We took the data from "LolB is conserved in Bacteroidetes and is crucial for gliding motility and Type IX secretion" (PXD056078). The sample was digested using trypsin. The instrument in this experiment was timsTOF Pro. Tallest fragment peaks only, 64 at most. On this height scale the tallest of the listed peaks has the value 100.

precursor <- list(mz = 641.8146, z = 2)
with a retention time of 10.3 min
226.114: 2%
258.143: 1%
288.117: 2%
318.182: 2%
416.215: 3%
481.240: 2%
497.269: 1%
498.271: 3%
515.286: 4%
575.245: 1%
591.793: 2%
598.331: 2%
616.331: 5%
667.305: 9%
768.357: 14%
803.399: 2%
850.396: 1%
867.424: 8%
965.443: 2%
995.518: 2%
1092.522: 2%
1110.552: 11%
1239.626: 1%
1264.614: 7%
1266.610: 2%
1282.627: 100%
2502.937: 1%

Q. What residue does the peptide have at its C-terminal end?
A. It is lysine (K).

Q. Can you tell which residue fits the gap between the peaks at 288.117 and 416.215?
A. Gap of 128.098 observed, consistent with residue mass 128.095 for lysine (K).

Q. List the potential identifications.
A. TADKVTGEYNGK
How sure: very strong, 99%
Could also be: none found

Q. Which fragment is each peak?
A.
- 318.182: y3
- 481.240: y4
- 667.305: y6
- 768.357: y7
- 867.424: y8
- 995.518: y9
- 498.271: y9^2+
- 1110.552: y10
- 288.117: b3
- 416.215: b4
- 515.286: b5
- 616.331: b6
- 965.443: b9
- 850.396: y8-NH3
- 1092.522: y10-H2O
- 497.269: b5-H2O
- 598.331: b6-H2O
- 1282.627: prec
- 258.143: internal VTG

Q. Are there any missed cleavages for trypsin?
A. No cut occurred after K4, so the count is 1.

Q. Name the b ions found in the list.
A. b3, b4, b5, b6 and b9.

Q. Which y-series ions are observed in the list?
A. y3, y4, y6, y7, y8, y9 and y10.

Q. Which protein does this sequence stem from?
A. Colicin import membrane protein (Fjoh_0540, A5FMK2), residues 142 to 153.